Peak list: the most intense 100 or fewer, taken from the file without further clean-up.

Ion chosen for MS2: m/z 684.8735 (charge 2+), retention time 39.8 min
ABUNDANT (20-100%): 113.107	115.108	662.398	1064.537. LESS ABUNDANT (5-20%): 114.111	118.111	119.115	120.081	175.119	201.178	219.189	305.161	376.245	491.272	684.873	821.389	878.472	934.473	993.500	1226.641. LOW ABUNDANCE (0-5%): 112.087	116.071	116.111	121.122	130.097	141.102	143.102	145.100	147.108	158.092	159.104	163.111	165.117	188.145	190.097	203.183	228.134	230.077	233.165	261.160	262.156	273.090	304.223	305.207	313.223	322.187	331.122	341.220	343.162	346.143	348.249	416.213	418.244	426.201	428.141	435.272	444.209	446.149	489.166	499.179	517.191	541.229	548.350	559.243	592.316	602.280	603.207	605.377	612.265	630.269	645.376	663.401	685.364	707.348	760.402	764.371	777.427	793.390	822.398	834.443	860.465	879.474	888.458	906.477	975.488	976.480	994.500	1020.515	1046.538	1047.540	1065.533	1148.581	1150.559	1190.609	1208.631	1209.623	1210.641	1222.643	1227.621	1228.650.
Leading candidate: [iTRAQ8plex]-ADTDGGLIFR
Reliability: 99%
Alternatives: none
PTMs: an iTRAQ 8-plex tag on the N-terminus; Error: -2.0 ppm; Intensity explained: 72%; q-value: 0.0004; Measured neutral mass: 1367.732 Da; Residues the ladder does not order: none
Ion assignments:
  112.09 Imm-R-NH3
  113.11 reporter ion
  114.11 reporter ion
  115.11 reporter ion
  116.11 reporter ion
  118.11 reporter ion
  119.12 reporter ion
  121.12 reporter ion
  158.09 y1-NH3+
  175.12 y1+
  228.13 internal GGL
  230.08 internal DGG
  233.17 internal IF-CO
  261.16 internal IF
  305.16 y2-NH3+
  322.19 y2+
  331.12 internal TDGG
  341.22 internal GGLI
  343.16 internal DGGL
  348.25 a1+
  376.25 b1+
  418.24 y3-NH3+
  435.27 y3+
  491.27 b2+
  548.35 y4+
  592.32 b3+
  605.38 y5+
  645.38 y6-NH3+
  662.40 y6+
  663.40 y6+ M+1
  684.87 prec++
  707.35 b4+
  760.40 y7-NH3+
  764.37 b5+
  777.43 y7+
  821.39 b6+
  822.40 b6+ M+1
  860.47 y8-H2O+
  878.47 y8+
  879.47 y8+ M+1
  906.48 a7+
  934.47 b7+
  975.49 y9-H2O+
  976.48 y9-NH3+
  993.50 y9+
  994.50 y9+ M+1

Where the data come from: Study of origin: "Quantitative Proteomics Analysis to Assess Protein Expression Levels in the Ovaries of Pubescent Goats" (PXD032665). Source species: Capra hircus. Protease used: trypsin. The instrument was Q Exactive HF.